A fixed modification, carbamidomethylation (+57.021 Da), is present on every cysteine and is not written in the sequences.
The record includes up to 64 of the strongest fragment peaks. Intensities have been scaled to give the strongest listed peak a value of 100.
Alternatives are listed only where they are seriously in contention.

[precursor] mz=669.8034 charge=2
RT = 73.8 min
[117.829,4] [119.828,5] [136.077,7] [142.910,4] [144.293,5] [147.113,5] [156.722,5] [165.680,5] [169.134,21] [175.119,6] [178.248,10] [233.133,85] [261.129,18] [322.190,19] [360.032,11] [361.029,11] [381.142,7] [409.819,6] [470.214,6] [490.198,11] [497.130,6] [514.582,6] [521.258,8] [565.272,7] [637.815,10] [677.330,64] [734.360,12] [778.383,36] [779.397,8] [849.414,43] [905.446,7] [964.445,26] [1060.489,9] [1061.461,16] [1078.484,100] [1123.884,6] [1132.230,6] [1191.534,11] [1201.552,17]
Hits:
1. M[Oxidation]INDATPEEFR (confidence 99%)
PTMs: oxidation on M1 | Molecular formula: C56H87N15O21S | Precursor error: +0.1 ppm | Explained intensity: 67% | Cleavages seen: 7 of 10 | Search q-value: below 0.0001 | Observed mass: 1337.592 Da | Order taken from the database: M1-I2, P7-E9
Peak assignments:
y1 175.12
y2 322.19
y5 677.33
y6 778.38
y7 849.41
y8 964.45
y9 1078.48
b2 261.13
b4 490.20
y9-H2O 1060.49
y9-NH3 1061.46
a2 233.13

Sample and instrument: The biological source of the sample is Caenorhabditis elegans. Experimental condition: material: whole body; genotype: wild type; treatment: Pseudomonas lurida MYb11; time: 12 h post L4 (young adult); medium: peptone-free medium plates. The proteins had been digested by trypsin. Tandem mass spectra were obtained on Orbitrap Fusion Lumos by means of HCD fragmentation.